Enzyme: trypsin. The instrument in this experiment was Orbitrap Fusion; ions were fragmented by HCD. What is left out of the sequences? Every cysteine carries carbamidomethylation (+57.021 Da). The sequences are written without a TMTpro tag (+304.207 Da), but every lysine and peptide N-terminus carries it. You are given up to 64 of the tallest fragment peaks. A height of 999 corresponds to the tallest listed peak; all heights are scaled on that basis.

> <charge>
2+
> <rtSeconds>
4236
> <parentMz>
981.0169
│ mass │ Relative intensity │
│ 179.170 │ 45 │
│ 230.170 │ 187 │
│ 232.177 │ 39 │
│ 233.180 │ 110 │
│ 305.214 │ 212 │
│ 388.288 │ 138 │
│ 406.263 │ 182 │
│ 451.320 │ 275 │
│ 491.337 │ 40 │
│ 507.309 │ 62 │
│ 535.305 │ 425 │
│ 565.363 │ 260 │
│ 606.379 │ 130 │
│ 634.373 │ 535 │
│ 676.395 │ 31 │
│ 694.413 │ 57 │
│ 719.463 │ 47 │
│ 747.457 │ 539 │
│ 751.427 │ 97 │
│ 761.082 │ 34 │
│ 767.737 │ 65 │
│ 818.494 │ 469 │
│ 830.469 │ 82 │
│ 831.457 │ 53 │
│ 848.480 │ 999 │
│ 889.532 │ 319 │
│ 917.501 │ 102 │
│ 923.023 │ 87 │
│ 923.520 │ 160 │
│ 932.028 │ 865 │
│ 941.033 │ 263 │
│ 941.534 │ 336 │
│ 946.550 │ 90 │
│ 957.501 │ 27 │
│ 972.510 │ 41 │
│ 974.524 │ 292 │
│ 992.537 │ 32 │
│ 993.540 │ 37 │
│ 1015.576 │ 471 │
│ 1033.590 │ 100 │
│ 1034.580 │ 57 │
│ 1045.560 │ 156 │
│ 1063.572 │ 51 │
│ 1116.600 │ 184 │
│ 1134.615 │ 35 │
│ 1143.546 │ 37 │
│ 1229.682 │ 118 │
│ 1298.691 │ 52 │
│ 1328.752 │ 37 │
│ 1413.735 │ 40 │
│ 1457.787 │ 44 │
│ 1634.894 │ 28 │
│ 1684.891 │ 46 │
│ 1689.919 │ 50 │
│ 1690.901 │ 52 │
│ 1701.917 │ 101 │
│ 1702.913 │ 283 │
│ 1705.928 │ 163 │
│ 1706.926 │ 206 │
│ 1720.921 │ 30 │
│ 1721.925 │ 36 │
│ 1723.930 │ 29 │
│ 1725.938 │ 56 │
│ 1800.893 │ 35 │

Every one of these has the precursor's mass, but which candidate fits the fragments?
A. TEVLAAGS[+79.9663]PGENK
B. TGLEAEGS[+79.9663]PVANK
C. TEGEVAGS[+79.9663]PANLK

A; TEVLAAGS[+79.9663]PGENK.

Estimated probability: 99%
What each peak is: 848.48 is y5+ | 932.03 is prec-H3PO4++ | 747.46 is b4+ | 634.37 is b3+ | 1015.58 is b8-H3PO4+ | 818.49 is b5+ | 535.31 is b2+ | 889.53 is b6+ | 974.52 is y7-H3PO4+ | 451.32 is y1+ | 565.36 is y2+ | 305.21 is intact tag | 1116.60 is y9-H3PO4+ | 406.26 is b1+ | 1045.56 is y8-H3PO4+ | 606.38 is a3+ | 1229.68 is y10-H3PO4+ | 917.50 is y6-H3PO4+ | 751.43 is y4+ | 946.55 is b7+ | 830.47 is y5-H2O+ | 507.31 is a2+ | 694.41 is y3+ | 831.46 is y5-NH3+ | 1298.69 is b11-H3PO4+ | 719.46 is a4+ | 1457.79 is y12-H3PO4+ | 972.51 is prec-NH3++ | 1143.55 is y8+ | 1328.75 is y11-H3PO4+ | 676.40 is y3-H2O+